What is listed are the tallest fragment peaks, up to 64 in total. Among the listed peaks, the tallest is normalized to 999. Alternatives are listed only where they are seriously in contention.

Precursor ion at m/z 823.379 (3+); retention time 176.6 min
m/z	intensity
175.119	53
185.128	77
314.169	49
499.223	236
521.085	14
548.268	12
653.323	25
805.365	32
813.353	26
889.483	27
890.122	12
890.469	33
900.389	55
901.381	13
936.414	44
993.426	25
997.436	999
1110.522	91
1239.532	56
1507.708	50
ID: ALEYADQM[Oxidation]GYTVIPSC[Carbamidomethyl]SYVER (0.45); alternatively ALEYAEEMGYTVIPSC[Carbamidomethyl]SYVER isolated at M+1 (0.45)
Observed mass: 2467.115 Da
Assigned peaks (best match): 175.119 y1; 185.128 b2; 314.169 b3; 499.223 y8^2+; 548.268 b5; 653.323 y5; 813.353 y6; 900.389 y7; 997.436 y8; 1110.522 y9

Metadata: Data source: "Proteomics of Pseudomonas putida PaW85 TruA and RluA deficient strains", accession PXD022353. Species of origin: Pseudomonas putida KT2440. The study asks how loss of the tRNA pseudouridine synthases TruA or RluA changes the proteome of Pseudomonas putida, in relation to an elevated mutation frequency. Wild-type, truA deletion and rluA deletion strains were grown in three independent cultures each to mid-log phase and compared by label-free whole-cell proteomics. Experimental condition: strain: PaW85 (KT2440 isogenic); material: whole cells; genotype: wild type; medium: M9 glucose + casamino acids; time: mid-log phase. Proteins were digested with trypsin. What were the spectra measured on? LTQ Orbitrap XL.